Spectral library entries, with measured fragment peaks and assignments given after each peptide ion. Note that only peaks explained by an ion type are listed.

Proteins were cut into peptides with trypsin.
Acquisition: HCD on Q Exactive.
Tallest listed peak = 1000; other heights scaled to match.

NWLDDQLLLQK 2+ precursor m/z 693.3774
101.071(99)[immonium Q] 129.102(152)[y1-H2O] 130.086(63)[y1-NH3] 147.113(143)[y1] 159.092(593)[immonium W]
199.180(68)[internal LL-CO] 201.124(106)[internal LD-CO] 227.175(98)[internal LL] 229.118(52)[internal LD] 242.149(88)[internal QL]
257.160(72)[y2-H2O] 258.146(111)[y2-NH3] 273.135(1000)[a2] 275.171(112)[y2] 283.117(77)[b2-H2O]
284.102(186)[b2-NH3] 301.130(349)[b2] 357.176(56)[internal DQL] 359.119(89)[internal DDQ] 388.256(254)[y3]
414.214(140)[b3] 472.204(145)[internal LDDQ] 501.341(186)[y4] 614.427(71)[y5] 742.478(65)[y6]
972.539(275)[y8] 1085.621(363)[y9]
Conf.: 0.99

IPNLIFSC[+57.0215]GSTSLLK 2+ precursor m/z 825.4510
120.081(111)[immonium F] 147.113(190)[y1] 183.149(144)[a2] 211.143(155)[b2] 212.103(546)[internal PN]
325.187(1000)[b3] 410.275(405)[a4] 438.270(452)[b4] 952.475(367)[y9] 1099.547(775)[y10]
1212.629(377)[y11]
Conf.: 0.99

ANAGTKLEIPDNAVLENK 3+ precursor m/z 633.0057
147.114(226)[y1] 158.093(173)[a2] 169.061(214)[b2-NH3] 186.088(687)[b2] 244.131(158)[y2-NH3]
257.125(274)[b3] 261.157(425)[y2] 327.133(442)[internal PDN] 398.169(385)[b5-NH3] 484.315(166)[internal KLEI]
500.259(458)[y9++] 503.285(536)[y4] 547.284(542)[b11-NH3++] 602.357(444)[y5] 673.395(168)[y6]
768.398(255)[b8-NH3] 785.420(743)[b8] 787.433(455)[y7] 885.444(159)[y8-NH3] 898.501(500)[b9]
902.470(346)[y8] 999.510(1000)[y9]
Conf.: 0.99